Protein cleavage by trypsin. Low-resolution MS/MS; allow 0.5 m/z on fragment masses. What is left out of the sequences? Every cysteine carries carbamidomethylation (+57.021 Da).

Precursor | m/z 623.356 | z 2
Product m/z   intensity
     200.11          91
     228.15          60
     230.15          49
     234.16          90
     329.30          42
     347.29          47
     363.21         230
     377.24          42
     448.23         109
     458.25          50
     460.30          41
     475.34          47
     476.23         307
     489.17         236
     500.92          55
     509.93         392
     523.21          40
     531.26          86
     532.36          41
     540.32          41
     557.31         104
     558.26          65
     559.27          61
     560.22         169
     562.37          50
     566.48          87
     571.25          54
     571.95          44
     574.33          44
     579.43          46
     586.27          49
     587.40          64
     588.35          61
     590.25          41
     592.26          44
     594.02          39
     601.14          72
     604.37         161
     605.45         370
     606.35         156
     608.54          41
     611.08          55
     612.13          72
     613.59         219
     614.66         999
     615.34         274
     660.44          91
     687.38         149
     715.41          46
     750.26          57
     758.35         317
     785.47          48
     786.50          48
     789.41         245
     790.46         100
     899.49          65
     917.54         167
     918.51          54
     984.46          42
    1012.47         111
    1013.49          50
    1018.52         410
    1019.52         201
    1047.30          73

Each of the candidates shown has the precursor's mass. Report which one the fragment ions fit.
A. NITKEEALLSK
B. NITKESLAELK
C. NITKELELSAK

Answer A: NITKEEALLSK.

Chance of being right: 0.99
Matched peaks:
614.66	prec-H2O²⁺
1018.52	y9
509.93	y9²⁺
758.35	a7
615.34	prec-NH3²⁺
789.41	y7
1019.52	y9 iso1
917.54	y8
687.38	a6
1012.47	b9
557.31	y10-H2O²⁺
790.46	y7 iso1
200.11	a2
660.44	y6
234.16	y2
566.48	y10²⁺
531.26	y5
228.15	b2
918.51	y8 iso1
1013.49	b9 iso1
586.27	b5
786.50	b7
347.29	y3
715.41	b6
460.30	y4
532.36	y5 iso1